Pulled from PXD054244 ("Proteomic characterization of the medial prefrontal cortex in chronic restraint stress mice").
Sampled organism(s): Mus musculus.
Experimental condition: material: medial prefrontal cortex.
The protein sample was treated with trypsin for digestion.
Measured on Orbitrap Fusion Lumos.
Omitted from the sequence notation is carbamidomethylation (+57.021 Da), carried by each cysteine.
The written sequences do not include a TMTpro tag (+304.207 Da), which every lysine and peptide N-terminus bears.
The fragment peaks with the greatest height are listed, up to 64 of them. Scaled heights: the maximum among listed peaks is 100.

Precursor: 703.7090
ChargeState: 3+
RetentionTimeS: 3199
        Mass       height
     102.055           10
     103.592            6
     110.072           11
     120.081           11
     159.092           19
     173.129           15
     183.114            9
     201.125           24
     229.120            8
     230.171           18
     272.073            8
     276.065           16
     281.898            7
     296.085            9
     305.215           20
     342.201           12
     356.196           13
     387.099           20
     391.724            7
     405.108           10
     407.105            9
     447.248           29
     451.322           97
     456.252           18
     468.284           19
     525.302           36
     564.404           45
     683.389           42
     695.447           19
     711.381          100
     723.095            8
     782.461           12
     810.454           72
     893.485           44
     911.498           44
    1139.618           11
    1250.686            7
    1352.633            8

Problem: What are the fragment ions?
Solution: 451.322 y1 +K, 564.404 y2 +L, 695.447 y3 +M, 468.284 b1 +Y, 525.302 b2 +G, 711.381 b3 +W, 810.454 b4 +V, 911.498 b5 +T, 1139.618 b7 +VE, 893.485 b5-H2O, 683.389 a3, 173.129 internal VT-CO, 183.114 internal VT-H2O, 201.125 internal VT, 229.120 internal VE, 276.065 internal CD, 387.099 internal ECD-H2O, 405.108 internal ECD, 407.105 internal CDM, 102.055 imm. E, 159.092 imm. W, 305.215 tag ion

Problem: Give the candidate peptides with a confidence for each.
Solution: YGWVTVECDMLK
Match probability: 99%

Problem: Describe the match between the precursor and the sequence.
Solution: With a calculated m/z of 703.7050, the error comes to +5.7 ppm.

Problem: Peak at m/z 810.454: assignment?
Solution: m/z 810.454 corresponds to b4, i.e. the first 4 residues (YGWV), charge 1+.